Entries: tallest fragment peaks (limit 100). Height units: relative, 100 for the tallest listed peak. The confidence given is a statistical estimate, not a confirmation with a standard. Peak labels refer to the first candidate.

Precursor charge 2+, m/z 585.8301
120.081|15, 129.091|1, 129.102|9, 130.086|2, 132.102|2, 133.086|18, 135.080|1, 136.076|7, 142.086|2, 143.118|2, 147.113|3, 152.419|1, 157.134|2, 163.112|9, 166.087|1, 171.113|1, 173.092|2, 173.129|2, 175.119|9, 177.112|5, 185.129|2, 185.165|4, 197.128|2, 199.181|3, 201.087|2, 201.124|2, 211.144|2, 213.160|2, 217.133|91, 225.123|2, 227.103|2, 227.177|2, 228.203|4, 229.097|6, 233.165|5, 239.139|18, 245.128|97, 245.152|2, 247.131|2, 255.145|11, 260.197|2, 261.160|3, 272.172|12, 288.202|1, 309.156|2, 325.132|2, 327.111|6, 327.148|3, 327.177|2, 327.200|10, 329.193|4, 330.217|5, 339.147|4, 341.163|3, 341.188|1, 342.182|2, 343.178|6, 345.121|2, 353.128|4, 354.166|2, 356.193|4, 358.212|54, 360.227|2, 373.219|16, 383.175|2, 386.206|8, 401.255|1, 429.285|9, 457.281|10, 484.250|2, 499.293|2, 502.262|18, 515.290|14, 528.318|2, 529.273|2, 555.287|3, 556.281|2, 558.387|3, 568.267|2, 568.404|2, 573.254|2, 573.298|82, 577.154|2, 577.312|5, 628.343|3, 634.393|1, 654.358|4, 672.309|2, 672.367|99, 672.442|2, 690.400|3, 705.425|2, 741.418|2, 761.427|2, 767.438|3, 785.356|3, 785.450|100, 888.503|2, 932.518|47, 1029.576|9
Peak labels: 175.119 y1 +R; 272.172 y2 +P; 373.219 y3 +T; 502.262 y4 +E; 573.298 y5 +A; 672.367 y6 +V; 785.450 y7 +L; 932.518 y8 +F; 1029.576 y9 +P; 515.290 y9++; 142.086 b1 +(+42.01)-V; 239.139 b2 +P; 386.206 b3 +F; 499.293 b4 +L; 255.145 y2-NH3; 356.193 y3-NH3; 484.250 y4-H2O; 555.287 y5-H2O; 654.358 y6-H2O; 767.438 y7-H2O; 211.144 a2; 358.212 a3; 577.312 p-NH3++; 143.118 int(VA-CO); 171.113 int(VA); 173.092 int(AE-CO); 185.165 int(LV-CO); 201.087 int(AE); 213.160 int(LV); 217.133 int(PF-CO); 233.165 int(FL-CO); 245.128 int(PF); 261.160 int(FL); 360.227 int(FLV); 457.281 int(PFLV); 528.318 int(PFLVA); 120.081 imm F
First choice: (+42.01)-VPFLVAETPR
Match confidence: fairly high
Mods: acetylation on the N-terminus | Precursor mass error: +1.0 ppm | Bond coverage: 9 of 9 | Order not fixed by the main ion series: none

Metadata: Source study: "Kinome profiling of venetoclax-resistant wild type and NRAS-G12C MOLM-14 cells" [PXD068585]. Species: Homo sapiens. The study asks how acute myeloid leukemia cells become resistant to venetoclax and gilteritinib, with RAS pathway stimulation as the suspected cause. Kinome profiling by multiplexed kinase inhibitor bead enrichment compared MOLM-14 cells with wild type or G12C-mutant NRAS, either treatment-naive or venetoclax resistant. Experimental condition: strain: MOLM-14; material: cells; genotype: NRAS G12C; extract: multiplexed kinase inhibitor bead enrichment. Proteins were digested with trypsin. Instrument: Q Exactive HF; fragmentation: HCD.